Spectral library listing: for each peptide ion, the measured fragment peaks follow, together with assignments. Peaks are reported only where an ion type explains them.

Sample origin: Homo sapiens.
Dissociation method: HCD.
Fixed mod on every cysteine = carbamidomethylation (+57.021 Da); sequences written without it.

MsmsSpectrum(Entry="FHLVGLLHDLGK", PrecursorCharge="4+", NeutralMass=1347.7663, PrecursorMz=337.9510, peak_mz=np.array([110.072,120.082,129.103,130.087,143.119,147.114,171.114,186.125,187.110,204.136,223.157,251.152,253.095,257.141,285.134,317.220,341.701,366.178,380.209,398.221,421.259,423.200,426.756,432.249,479.265,551.295,554.307,569.309,682.400]), intensity=np.array([0.429,0.358,0.202,0.161,0.355,0.124,0.042,0.052,0.022,0.212,0.091,0.346,0.295,0.132,1.000,0.311,0.271,0.183,0.051,0.660,0.028,0.042,0.087,0.281,0.037,0.030,0.052,0.285,0.165]), ion=["immonium H","immonium F","y1-18","y1-17","GL-28 internal","y1","GL internal","y2-18","y2-17","y2","HL-28 internal","HL internal","HD internal","a2","b2","y3","y6(2+)","LHD internal","b3-18","b3","GLLH internal","HDLG internal","y8(2+)","y4","LLHD internal","y5-18","b5","y5","y6"])
Reliability: confident, 99%

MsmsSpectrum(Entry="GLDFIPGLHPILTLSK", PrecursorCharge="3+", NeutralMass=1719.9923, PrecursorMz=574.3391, peak_mz=np.array([120.081,129.103,130.086,143.118,147.113,155.082,171.113,183.150,201.124,211.143,216.134,229.119,234.145,235.107,251.149,263.103,268.165,286.140,324.226,347.227,405.223,433.209,445.775,448.275,454.780,539.835,561.359,579.358,588.360,644.900,771.495,890.552,908.554,1078.667,1175.713]), intensity=np.array([0.148,0.097,0.041,0.801,0.084,0.104,0.287,0.028,0.022,0.030,0.022,0.021,0.180,0.340,0.025,0.299,0.085,0.284,0.023,0.030,0.274,0.089,0.022,0.070,0.083,0.032,0.065,0.033,1.000,0.111,0.574,0.031,0.121,0.044,0.347]), ion=["immonium F","y1-18","y1-17","a2","y1","PG internal","b2","IP-28 internal","LS internal","IP internal","y2-18","LD internal","y2","DF-28 internal","LH internal","DF internal","IPG internal","b3","PIL internal","y3","PGLH internal","b4","y8-18(2+)","y4","y8(2+)","y10(2+)","y5","y11-18(2+)","y11(2+)","y12(2+)","y7","y8-18","y8","y10","y11"])
Reliability: confident, 99%

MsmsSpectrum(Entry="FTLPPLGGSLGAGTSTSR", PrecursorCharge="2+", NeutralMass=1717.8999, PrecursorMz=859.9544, peak_mz=np.array([120.081,175.118,183.149,201.123,211.143,221.127,228.134,231.112,249.122,308.196,344.196,346.173,608.296,630.826,670.347,679.354,735.893,736.352,849.440,936.479,993.489,1050.504,1163.597,1260.647,1357.698]), intensity=np.array([0.035,0.011,0.036,0.017,0.025,0.021,0.015,0.083,0.021,0.032,0.039,0.011,0.017,0.081,0.018,1.000,0.015,0.052,0.022,0.018,0.043,0.109,0.032,0.128,0.113]), ion=["immonium F","y1","LP-28 internal","SL internal","LP internal","a2","LGG internal","b2-18","b2","LPP internal","b3-18","y3-17","y6","y14(2+)","y15-18(2+)","y15(2+)","y16(2+)","y8","y9","y10","y11","y12","y13","y14","y15"])
Reliability: confident, 99%

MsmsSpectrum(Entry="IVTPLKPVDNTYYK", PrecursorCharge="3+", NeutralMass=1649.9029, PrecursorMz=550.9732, peak_mz=np.array([129.102,130.086,136.075,147.112,185.164,213.159,294.180,310.175,312.190,314.207,339.238,500.241,564.288,669.349,669.856,688.324,690.308,719.879,720.383,803.348,999.474,1127.565]), intensity=np.array([0.910,0.085,0.731,0.189,1.000,0.504,0.059,0.151,0.127,0.071,0.134,0.059,0.093,0.130,0.138,0.107,0.066,0.169,0.188,0.091,0.752,0.115]), ion=["y1-18","y1-17","immonium Y","y1","a2","b2","TPL-18 internal","y2","TPL internal","b3","PLK internal","y8(2+)","y9(2+)","y11(2+)","y11(2+) iso1","y5","PVDNTY internal","y12(2+)","y12(2+) iso1","y6","y8","y9"])
Reliability: confident, 99%

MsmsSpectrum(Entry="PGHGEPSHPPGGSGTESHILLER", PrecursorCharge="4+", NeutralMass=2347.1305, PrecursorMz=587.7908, peak_mz=np.array([110.072,175.120,292.142,417.249,434.258,478.205,484.921,485.254,517.273,530.331,549.274,549.525,569.248,643.417,669.841,678.348,686.351,726.878,741.329,775.407,781.343,784.841,799.353]), intensity=np.array([0.833,0.308,0.092,0.167,0.153,0.192,0.151,0.157,1.000,0.597,0.264,0.194,0.116,0.400,0.093,0.497,0.486,0.654,0.113,0.566,0.128,0.176,0.427]), ion=["immonium H","y1","b3","y3","y7(2+)","b5","y14(3+)","y14(3+) iso1","y15(3+)","y4","y21(4+)","y21(4+) iso1","b18(3+)","y5","y13-17(2+)","y13(2+)","y20(3+)","y14(2+)","b16(2+)","y15(2+)","b8-18","b17(2+)","b8"])
Reliability: confident, 99%